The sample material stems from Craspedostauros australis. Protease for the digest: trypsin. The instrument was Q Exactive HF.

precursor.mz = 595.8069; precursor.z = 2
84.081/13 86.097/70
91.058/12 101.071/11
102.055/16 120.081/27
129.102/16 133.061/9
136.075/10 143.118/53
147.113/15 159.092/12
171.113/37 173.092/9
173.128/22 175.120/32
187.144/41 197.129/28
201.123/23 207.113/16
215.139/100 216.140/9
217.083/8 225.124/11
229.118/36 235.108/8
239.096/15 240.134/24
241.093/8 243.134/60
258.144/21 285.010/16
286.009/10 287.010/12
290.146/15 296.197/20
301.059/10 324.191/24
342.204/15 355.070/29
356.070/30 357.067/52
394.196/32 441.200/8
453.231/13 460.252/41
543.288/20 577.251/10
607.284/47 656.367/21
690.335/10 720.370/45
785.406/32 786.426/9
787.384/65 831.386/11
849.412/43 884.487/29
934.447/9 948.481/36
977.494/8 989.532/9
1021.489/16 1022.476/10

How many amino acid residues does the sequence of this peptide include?
Peptide length = 10 residues.

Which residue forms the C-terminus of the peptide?
Residue: arginine (R).

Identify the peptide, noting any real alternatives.
ELVEIM(ox)GLDR
Chance of being right: 99%
Competing matches: -

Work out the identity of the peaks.
y1 +R (175.12), y2 +D (290.15), y4 +GL (460.25), y5 +M(ox) (607.28), y6 +I (720.37), y7 +E (849.41), y8 +V (948.48), b2 +EL (243.13), b3 +V (342.20), y5-CH4SO (543.29), y8-CH4SO (884.49), b2-H2O (225.12), b3-H2O (324.19), b4-H2O (453.23), a1 (102.06), a2 (215.14), imm L/I (86.10), a2 iso1 (216.14)

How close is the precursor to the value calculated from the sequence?
Computed m/z 595.8079, giving -1.7 ppm error.